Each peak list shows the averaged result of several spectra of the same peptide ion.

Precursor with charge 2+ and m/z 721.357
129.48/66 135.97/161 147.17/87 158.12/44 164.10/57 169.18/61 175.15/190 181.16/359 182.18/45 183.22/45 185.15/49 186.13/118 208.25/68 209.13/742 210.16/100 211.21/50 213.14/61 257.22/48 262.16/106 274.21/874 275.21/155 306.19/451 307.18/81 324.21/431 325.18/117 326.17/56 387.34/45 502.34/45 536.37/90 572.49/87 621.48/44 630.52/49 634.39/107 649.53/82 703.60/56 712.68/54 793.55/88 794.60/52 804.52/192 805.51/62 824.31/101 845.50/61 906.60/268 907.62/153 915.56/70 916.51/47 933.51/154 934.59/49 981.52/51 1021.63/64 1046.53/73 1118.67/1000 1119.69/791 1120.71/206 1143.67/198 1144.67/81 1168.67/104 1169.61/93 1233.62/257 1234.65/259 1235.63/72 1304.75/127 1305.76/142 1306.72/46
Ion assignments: {"175.15": "y(1)", "274.21": "y(2)", "502.34": "y(4)", "630.52": "y(5)", "793.55": "y(6)", "906.60": "y(7)", "1021.63": "y(8)", "1118.67": "y(9)", "1233.62": "y(10)", "1304.75": "y(11)", "209.13": "b(2)", "324.21": "b(3)", "536.37": "b(5)", "1168.67": "b(10)", "634.39": "b(11)++", "158.12": "y(1)-NH3", "257.22": "y(2)-NH3", "306.19": "b(3)-H2O", "181.16": "a(2)", "794.60": "y(6) 13C", "907.62": "y(7) 13C", "1119.69": "y(9) 13C", "1169.61": "b(10) 13C"}
Shortlist:
- HADPDLYQLDVR (high, 99%)
PTMs: none
Chemical formula: C63H96N18O21
Matched intensity: 63%

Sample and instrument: The sample comes from Zea mays. The peptide ions were fragmented by HCD. Fragment m/z values are accurate only to about 0.5.